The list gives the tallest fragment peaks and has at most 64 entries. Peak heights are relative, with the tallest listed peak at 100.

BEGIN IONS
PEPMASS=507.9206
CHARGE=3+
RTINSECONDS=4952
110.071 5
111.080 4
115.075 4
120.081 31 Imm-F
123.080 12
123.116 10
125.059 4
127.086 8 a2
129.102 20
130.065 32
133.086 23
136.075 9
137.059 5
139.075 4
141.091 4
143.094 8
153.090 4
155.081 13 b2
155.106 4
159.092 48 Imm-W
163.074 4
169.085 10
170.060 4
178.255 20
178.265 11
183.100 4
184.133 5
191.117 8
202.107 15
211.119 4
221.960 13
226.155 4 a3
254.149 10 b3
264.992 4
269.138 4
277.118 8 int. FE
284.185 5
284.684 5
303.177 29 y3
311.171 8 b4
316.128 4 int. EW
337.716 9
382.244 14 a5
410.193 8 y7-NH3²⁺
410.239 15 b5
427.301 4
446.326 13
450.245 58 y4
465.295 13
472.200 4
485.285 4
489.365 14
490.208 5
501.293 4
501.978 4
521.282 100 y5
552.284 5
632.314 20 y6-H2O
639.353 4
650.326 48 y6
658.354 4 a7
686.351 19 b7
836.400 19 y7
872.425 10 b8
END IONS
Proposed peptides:
1) GPVGVFEWEAFARG (99%)
Modified residues: none; Calculated monoisotopic mass: 1520.7412 Da; Matched intensity: 58%; Bonds covered: 9 of 13; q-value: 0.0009; Protein's organism: Homo sapiens; Measured neutral mass: 1520.740 Da; Stretches of unproven order: G1-P2, F6-E7, A12-G14

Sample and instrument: Source organism: Homo sapiens. Sample conditions: material: brain tumor tissue; clinical group: medulloblastoma; extract: HLA class II immunoprecipitation (Tü39 and L243). There was no protease digestion in this experiment. These are HCD spectra acquired on Orbitrap Fusion Lumos.